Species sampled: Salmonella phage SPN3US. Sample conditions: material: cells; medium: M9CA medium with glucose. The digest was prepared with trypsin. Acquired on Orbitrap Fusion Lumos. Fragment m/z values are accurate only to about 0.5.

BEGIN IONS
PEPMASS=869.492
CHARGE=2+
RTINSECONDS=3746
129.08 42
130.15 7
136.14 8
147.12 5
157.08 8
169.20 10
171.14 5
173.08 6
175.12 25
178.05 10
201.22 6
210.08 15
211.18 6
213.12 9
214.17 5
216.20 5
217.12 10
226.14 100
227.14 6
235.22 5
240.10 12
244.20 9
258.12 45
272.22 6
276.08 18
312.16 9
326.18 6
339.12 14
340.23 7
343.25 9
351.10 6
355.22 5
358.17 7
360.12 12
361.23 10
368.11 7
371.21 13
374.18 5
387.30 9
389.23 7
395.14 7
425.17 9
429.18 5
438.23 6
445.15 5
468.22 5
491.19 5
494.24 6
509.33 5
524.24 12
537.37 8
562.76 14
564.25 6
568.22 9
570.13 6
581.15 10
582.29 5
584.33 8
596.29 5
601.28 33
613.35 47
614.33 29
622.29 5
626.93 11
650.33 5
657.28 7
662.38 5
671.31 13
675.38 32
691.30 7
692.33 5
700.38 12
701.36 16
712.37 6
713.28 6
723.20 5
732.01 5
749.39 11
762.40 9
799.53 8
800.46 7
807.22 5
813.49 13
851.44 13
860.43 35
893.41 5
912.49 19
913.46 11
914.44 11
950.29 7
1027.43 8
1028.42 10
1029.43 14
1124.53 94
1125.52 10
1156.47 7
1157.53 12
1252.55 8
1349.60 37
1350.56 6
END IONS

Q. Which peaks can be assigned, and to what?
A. y1 (175.12) | y5 (601.28) | y6 (700.38) | y7 (813.49) | y8 (912.49) | y9 (1027.43) | y10 (1124.53) | y10++ (562.76) | y11++ (626.93) | y12 (1349.60) | y12++ (675.38) | y13++ (732.01) | b3 (276.08) | b4 (389.23) | b6 (614.33) | y1-H2O (157.08) | y3-NH3 (374.18) | y5-NH3 (584.33) | b2-H2O (171.14) | b3-H2O (258.12) | b4-H2O (371.21) | b5-H2O (468.22) | b6-H2O (596.29) | p-H2O++ (860.43) | y8 13C (913.46) | y10 13C (1125.52) | y12 13C (1350.56)

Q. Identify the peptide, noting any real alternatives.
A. TSSIPKPDVIVPISER
Conf.: 99%

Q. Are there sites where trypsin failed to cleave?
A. There are none.

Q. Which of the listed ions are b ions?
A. b3, b4 and b6.

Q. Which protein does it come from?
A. Uncharacterized protein (SPN3US_0103, G5DEJ6), residues 31 to 46.